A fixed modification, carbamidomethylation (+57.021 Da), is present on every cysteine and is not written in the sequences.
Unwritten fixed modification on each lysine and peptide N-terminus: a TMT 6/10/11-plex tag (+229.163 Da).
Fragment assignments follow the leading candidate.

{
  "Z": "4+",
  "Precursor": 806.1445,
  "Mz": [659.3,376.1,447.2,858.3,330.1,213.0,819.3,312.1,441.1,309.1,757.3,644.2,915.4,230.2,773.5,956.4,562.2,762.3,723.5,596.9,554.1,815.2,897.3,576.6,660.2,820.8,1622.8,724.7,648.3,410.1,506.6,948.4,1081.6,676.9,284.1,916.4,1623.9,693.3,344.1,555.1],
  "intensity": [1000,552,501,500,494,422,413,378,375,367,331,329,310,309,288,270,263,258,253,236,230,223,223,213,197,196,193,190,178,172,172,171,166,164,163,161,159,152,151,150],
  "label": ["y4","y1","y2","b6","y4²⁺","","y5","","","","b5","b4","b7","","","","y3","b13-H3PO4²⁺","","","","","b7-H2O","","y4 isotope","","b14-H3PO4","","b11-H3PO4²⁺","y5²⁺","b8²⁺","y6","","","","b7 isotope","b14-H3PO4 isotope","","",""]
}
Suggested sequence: LEGDLTGPS[Phospho]VDVEVPDVELECPDAK [strong]
Molecular formula: C130[13C]8H224N29[15N]2O52PS
Theoretical neutral mass: 3220.5504 Da
Intensity explained: 57%
Source protein: Neuroblast differentiation-associated protein AHNAK (AHNAK, Q09666)
Species: Homo sapiens
Neutral mass: 3220.549 Da

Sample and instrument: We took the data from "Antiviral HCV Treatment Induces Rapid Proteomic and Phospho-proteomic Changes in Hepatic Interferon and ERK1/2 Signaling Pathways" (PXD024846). The biological material was derived from Homo sapiens. Instrument = Orbitrap Fusion. Fragment masses are of low resolution, good to about 0.5 m/z.